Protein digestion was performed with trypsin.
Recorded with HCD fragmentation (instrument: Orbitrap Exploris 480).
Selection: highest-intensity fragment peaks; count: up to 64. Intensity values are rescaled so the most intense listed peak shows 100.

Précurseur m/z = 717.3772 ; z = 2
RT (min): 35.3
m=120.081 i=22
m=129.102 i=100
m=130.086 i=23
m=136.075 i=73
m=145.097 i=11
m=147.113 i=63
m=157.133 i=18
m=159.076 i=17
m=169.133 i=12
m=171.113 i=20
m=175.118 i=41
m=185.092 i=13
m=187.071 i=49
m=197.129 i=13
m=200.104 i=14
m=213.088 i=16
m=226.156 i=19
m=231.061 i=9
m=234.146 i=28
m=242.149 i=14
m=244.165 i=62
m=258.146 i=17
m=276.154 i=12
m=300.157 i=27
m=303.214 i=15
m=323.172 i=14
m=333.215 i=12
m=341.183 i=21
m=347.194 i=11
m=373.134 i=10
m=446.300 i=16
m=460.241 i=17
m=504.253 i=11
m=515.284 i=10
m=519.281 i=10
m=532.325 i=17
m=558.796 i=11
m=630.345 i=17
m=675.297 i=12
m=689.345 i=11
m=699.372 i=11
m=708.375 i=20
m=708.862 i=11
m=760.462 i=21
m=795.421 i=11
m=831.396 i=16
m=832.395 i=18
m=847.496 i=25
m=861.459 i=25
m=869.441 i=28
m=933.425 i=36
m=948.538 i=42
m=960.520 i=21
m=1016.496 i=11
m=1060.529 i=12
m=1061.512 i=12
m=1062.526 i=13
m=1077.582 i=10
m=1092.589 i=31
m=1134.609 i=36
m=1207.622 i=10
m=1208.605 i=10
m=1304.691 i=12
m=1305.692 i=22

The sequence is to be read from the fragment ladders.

Precursor neutral mass is 1432.740 Da (m/z 717.3772, charge state 2+).

From the C-terminus, the y series, with water plus one proton (19.018) as its origin:
y1 147.113: +128.095 = K
y2 234.146: +87.033 = S
y3 333.215: +99.069 = V
y4 446.300: +113.085 = L/I
y? 760.462: +314.162 = a gap consistent with K + W
y? 847.496: +87.034 = S
y? 948.538: +101.042 = T
y? 1077.582: +129.044 = E
y? 1134.609: +57.027 = G
Taking the last y ion from MH+ leaves 299.14 = a gap that this step does not resolve

The b series is read from the N-terminus and starts from a proton (1.007):
b? 187.071: +186.064 = a gap consistent with W, or A + D, or E + G
b? 300.157: +113.086 = L/I

What the steps support is [gap 186.064]LGETS[gap 314.162]LVSK; they leave the rest open. L stands for leucine or isoleucine, which have the same mass.

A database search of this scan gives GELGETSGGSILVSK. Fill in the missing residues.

- GE: calculated 186.064, observed 186.064
- GGSI: calculated 314.159, observed 314.162
Calculated mass 1432.741 Da; observed 1432.740 Da.

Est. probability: 99%
Marked peaks: 129.102 y1-H2O | 147.113 y1 | 187.071 b2 | 948.538 y10 | 1134.609 y12 | 234.146 y2 | 300.157 b3 | 847.496 y9 | 130.086 y1-NH3 | 760.462 y8 | 708.375 prec-H2O^2 | 159.076 a2 | 258.146 int(GSI) | 446.300 y4 | 333.215 y3 | 558.796 y12-H2O^2 | 708.862 prec-NH3^2 | 1077.582 y11